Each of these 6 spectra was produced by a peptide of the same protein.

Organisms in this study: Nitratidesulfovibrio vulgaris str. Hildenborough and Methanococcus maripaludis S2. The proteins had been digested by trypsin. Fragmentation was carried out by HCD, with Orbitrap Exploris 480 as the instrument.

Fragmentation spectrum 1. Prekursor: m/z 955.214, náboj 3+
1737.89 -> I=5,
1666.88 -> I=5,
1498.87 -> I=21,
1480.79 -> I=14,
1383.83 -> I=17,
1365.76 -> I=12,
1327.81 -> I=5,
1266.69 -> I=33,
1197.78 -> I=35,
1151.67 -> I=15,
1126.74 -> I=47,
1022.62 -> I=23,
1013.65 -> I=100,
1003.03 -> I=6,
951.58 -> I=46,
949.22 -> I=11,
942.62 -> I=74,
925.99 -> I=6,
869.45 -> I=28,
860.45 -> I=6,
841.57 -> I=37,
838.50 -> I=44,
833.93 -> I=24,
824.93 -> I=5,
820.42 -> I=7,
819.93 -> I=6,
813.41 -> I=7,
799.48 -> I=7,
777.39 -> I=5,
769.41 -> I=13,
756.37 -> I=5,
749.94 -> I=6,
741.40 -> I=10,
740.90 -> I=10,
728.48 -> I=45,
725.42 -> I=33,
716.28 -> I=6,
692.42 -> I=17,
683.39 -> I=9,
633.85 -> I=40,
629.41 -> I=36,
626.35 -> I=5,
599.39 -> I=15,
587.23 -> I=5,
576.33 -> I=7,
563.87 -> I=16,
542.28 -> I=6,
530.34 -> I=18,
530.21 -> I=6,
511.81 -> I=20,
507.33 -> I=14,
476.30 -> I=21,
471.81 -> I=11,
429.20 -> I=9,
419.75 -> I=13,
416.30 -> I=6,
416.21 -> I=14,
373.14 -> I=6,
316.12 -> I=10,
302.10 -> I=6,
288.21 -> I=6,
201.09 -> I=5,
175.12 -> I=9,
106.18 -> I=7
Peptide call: MQRPLVIIAEDVDGEALATLVVNKLR
Posterior probability: 99%
What each peak is: y1 (175.12), y2 (288.21), y3 (416.30), y4 (530.34), y5 (629.41), y6 (728.48), y7 (841.57), y8 (942.62), y8²⁺ (471.81), y9 (1013.65), y9²⁺ (507.33), y10 (1126.74), y10²⁺ (563.87), y11 (1197.78), y11²⁺ (599.39), y13 (1383.83), y13²⁺ (692.42), y14 (1498.87), y14²⁺ (749.94), y15²⁺ (799.48), b3 (416.21), b5 (626.35), b6 (725.42), b7 (838.50), b7²⁺ (419.75), b8 (951.58), b8²⁺ (476.30), b9 (1022.62), b9²⁺ (511.81), b10 (1151.67), b10²⁺ (576.33), b11 (1266.69), b11²⁺ (633.85), b12 (1365.76), b12²⁺ (683.39), b13 (1480.79), b13²⁺ (740.90), b14²⁺ (769.41), b15²⁺ (833.93), b16 (1737.89), b16²⁺ (869.45), b17²⁺ (925.99), b15-H2O²⁺ (824.93), b16-H2O²⁺ (860.45), b19-H2O²⁺ (1003.03), prec-H2O³⁺ (949.22), internal AE (201.09), internal DGE (302.10), internal AED (316.12), internal DGEA (373.14), internal IAED (429.20), b13²⁺ iso1 (741.40)

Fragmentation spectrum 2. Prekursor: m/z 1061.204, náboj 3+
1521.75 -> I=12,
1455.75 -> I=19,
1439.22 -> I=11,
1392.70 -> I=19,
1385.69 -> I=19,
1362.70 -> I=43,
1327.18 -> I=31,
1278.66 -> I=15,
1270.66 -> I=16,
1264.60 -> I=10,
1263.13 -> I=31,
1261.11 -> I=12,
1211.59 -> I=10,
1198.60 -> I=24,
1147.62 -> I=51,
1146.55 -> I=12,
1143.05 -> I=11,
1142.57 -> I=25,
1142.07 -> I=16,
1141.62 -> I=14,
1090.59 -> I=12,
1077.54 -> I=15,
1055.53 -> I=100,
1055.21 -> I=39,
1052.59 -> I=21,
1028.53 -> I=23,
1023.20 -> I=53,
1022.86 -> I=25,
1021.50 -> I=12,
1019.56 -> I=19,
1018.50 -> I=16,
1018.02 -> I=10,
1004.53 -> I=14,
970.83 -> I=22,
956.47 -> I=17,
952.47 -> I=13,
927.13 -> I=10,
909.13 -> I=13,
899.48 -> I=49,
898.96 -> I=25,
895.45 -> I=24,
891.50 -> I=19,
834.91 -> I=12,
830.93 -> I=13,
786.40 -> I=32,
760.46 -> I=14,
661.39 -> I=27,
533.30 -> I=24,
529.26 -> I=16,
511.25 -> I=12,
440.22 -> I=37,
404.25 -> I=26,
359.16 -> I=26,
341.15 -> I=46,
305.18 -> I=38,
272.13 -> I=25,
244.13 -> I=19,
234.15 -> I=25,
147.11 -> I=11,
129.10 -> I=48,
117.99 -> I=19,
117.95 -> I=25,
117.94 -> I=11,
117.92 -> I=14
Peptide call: DGVSVAKEIELEDKFENMGAQMVKEVASK
Posterior probability: 99%
What each peak is: y1 (147.11), y2 (234.15), y3 (305.18), y4 (404.25), y5 (533.30), y6 (661.39), y7 (760.46), y8 (891.50), y9 (1019.56), y10 (1090.59), y11 (1147.62), y12 (1278.66), y13 (1392.70), y14 (1521.75), y15²⁺ (834.91), y16²⁺ (898.96), y17²⁺ (956.47), y19²⁺ (1077.54), y20²⁺ (1142.07), y21²⁺ (1198.60), y22²⁺ (1263.13), y23²⁺ (1327.18), y24²⁺ (1362.70), y26²⁺ (1455.75), y26³⁺ (970.83), y28³⁺ (1022.86), b3 (272.13), b4 (359.16), b6 (529.26), b8 (786.40), b9 (899.48), b10 (1028.53), b11 (1141.62), b12 (1270.66), b13 (1385.69), b15²⁺ (830.93), b16²⁺ (895.45), b17²⁺ (952.47), b22²⁺ (1211.59), b23²⁺ (1261.11), b26²⁺ (1439.22), y1-H2O (129.10), b4-H2O (341.15), b5-H2O (440.22), b6-H2O (511.25), a3 (244.13), prec-H2O³⁺ (1055.21), prec-NH3³⁺ (1055.53), y28³⁺ iso1 (1023.20), y20²⁺ iso1 (1142.57)

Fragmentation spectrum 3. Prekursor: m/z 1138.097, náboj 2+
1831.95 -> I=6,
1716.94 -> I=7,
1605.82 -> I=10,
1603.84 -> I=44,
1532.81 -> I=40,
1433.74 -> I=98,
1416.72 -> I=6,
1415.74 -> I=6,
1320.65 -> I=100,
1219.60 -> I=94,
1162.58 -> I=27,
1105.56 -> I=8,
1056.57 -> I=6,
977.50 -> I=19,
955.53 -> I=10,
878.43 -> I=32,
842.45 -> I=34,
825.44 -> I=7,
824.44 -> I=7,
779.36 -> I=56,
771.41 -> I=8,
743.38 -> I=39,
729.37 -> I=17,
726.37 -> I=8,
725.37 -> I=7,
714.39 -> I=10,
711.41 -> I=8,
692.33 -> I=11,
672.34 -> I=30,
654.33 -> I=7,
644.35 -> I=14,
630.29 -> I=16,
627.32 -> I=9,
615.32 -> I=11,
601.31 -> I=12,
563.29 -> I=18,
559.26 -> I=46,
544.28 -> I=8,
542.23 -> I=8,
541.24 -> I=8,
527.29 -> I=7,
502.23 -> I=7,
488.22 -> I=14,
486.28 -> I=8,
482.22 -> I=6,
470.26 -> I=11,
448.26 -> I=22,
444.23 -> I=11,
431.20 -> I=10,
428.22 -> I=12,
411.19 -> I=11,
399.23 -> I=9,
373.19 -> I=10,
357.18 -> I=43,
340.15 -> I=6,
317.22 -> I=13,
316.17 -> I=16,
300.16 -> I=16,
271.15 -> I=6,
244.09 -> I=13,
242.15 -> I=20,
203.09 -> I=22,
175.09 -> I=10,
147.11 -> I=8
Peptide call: AMLQDIAVLTGGQVVSEDMGIK
Posterior probability: 99%
What each peak is: y1 (147.11), y3 (317.22), y4 (448.26), y5 (563.29), y6 (692.33), y7 (779.36), y8 (878.43), y9 (977.50), y10 (1105.56), y11 (1162.58), y12 (1219.60), y13 (1320.65), y14 (1433.74), y15 (1532.81), y16 (1603.84), y17 (1716.94), y18 (1831.95), b2 (203.09), b3 (316.17), b4 (444.23), b5 (559.26), b6 (672.34), b7 (743.38), b8 (842.45), b9 (955.53), b10 (1056.57), y12-H2O²⁺ (601.31), y14-NH3 (1416.72), b5-H2O (541.24), b5-NH3 (542.23), b6-H2O (654.33), b7-H2O (725.37), b8-H2O (824.44), a2 (175.09), a6 (644.35), internal LQ (242.15), internal QD (244.09), internal DIA (300.16), internal LQD (357.18), internal MLQ (373.19), internal DIAV (399.23), internal QDIA (428.22), internal LQDI (470.26), internal MLQD (488.22), b8-H2O iso1 (825.44)

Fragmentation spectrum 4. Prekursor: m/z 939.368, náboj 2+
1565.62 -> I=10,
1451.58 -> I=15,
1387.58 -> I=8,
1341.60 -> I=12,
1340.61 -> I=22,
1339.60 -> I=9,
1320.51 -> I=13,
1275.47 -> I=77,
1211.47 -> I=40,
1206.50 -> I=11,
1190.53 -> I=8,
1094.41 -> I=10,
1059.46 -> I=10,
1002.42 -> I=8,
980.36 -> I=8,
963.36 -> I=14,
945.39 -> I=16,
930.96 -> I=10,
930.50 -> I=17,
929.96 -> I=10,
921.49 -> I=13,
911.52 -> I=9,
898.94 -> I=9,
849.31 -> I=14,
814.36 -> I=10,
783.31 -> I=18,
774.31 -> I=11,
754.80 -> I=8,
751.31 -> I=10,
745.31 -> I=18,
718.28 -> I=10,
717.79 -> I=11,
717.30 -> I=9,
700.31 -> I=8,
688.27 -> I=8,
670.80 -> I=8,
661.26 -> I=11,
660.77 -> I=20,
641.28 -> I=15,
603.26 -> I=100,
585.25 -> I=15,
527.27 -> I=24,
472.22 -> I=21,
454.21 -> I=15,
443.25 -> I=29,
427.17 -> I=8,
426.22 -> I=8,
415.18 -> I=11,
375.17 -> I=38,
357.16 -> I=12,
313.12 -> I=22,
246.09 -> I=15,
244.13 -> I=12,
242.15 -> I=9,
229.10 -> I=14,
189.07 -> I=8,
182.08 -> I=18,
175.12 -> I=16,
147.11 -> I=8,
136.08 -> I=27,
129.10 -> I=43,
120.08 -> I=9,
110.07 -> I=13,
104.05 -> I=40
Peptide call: KDMPMPGGMGGM[+15.9949]GGMGGMY
Posterior probability: 98%
What each peak is: y1 (182.08), y2 (313.12), y4 (427.17), y14 (1275.47), b2 (244.13), b3 (375.17), b4 (472.22), b5 (603.26), b6 (700.31), b8 (814.36), b9 (945.39), b10 (1002.42), b11 (1059.46), b14 (1320.51), b14²⁺ (660.77), b15 (1451.58), b16²⁺ (754.80), b17 (1565.62), b17²⁺ (783.31), y14-CH4SO (1211.47), b3-H2O (357.16), b4-H2O (454.21), b5-H2O (585.25), b17-H2O²⁺ (774.31), internal GM (189.07), internal MP (229.10), internal GGM (246.09), imm. M (104.05), imm. Y (136.08)

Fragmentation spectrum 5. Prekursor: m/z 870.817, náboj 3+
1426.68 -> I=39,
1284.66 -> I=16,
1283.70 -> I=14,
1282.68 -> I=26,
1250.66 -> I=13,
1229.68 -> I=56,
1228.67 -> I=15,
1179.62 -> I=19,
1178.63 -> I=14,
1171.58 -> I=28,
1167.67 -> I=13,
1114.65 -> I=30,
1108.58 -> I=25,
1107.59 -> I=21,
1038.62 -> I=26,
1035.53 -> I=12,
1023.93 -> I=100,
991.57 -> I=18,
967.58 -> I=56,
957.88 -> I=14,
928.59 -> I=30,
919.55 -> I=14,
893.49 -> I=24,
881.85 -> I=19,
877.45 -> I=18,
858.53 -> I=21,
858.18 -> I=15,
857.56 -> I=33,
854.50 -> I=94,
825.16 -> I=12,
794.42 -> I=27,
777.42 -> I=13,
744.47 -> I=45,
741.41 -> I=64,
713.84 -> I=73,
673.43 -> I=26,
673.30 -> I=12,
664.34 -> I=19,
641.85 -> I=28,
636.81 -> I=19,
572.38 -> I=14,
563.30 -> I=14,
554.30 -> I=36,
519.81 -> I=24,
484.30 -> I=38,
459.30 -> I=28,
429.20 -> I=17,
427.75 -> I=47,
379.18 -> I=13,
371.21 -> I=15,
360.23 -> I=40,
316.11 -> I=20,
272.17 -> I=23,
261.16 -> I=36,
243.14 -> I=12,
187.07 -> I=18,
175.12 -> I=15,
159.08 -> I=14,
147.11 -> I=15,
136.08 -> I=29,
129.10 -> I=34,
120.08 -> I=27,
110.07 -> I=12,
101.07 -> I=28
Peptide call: M[+15.9949]QRPLVIIAEDVDGEALATLVVNK
Posterior probability: 99%
What each peak is: y1 (147.11), y2 (261.16), y3 (360.23), y4 (459.30), y5 (572.38), y6 (673.43), y7 (744.47), y8 (857.56), y9 (928.59), y11 (1114.65), y12 (1229.68), b6 (741.41), b6²⁺ (371.21), b7 (854.50), b7²⁺ (427.75), b8 (967.58), b8²⁺ (484.30), b9 (1038.62), b9²⁺ (519.81), b10 (1167.67), b11 (1282.68), b11²⁺ (641.85), b14²⁺ (777.42), b16²⁺ (877.45), y1-H2O (129.10), internal GE-CO (159.08), internal GE (187.07), internal AED (316.11), imm. Q (101.07)

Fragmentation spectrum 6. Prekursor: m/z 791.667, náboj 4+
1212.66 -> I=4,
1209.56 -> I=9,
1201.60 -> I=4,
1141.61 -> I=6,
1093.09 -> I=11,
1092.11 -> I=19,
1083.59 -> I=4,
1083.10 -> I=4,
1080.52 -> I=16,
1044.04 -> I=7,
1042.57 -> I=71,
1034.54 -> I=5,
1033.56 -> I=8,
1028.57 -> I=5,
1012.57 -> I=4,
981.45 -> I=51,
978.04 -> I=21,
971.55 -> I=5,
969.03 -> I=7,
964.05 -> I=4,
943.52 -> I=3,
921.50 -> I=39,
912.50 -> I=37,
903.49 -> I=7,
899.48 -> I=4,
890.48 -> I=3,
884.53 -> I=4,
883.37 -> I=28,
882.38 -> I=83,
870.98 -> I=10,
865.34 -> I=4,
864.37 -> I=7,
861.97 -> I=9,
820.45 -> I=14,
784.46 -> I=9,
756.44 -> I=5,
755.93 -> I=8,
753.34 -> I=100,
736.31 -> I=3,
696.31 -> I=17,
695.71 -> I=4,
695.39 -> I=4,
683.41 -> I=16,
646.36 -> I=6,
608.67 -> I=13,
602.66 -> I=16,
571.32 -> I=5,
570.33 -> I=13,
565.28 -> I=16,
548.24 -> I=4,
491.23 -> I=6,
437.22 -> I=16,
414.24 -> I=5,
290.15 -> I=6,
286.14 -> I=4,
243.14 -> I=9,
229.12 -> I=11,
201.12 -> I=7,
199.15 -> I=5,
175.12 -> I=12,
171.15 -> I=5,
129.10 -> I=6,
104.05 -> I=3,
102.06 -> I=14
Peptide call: VGKEGVITVEEAKGLETTLEVVEGMQFDR
Posterior probability: 99%
What each peak is: y1 (175.12), y2 (290.15), y3 (437.22), y4 (565.28), y5 (696.31), y6 (753.34), y7 (882.38), y8 (981.45), y8²⁺ (491.23), y9 (1080.52), y10 (1209.56), b4 (414.24), b6 (570.33), b7 (683.41), b8 (784.46), b10 (1012.57), b11 (1141.61), b12 (1212.66), b15²⁺ (755.93), b16²⁺ (820.45), b17²⁺ (870.98), b18²⁺ (921.50), b19²⁺ (978.04), b20²⁺ (1042.57), b21²⁺ (1092.11), y6-NH3 (736.31), y7-H2O (864.37), b17-H2O²⁺ (861.97), b18-H2O²⁺ (912.50), b19-H2O²⁺ (969.03), b20-H2O²⁺ (1033.56), b21-H2O²⁺ (1083.10), b21-NH3²⁺ (1083.59), a2 (129.10), internal VV-CO (171.15), internal VV (199.15), internal TV (201.12), internal VE (229.12), internal LE (243.14), internal EGV (286.14), imm. E (102.06), imm. M (104.05)

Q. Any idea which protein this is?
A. Chaperonin GroEL (groEL, Q72AL6, Nitratidesulfovibrio vulgaris).

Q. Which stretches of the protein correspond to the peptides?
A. DGVSVAKEIELEDKFENMGAQMVKEVASK (52-80), VGKEGVITVEEAKGLETTLEVVEGMQFDR (169-197), MQRPLVIIAEDVDGEALATLVVNK (243-266), MQRPLVIIAEDVDGEALATLVVNKLR (243-268), AMLQDIAVLTGGQVVSEDMGIK (287-308), KDMPMPGGMGGMGGMGGMY (529-547).

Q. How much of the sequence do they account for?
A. Coverage: 125 of 547 residues, 23%.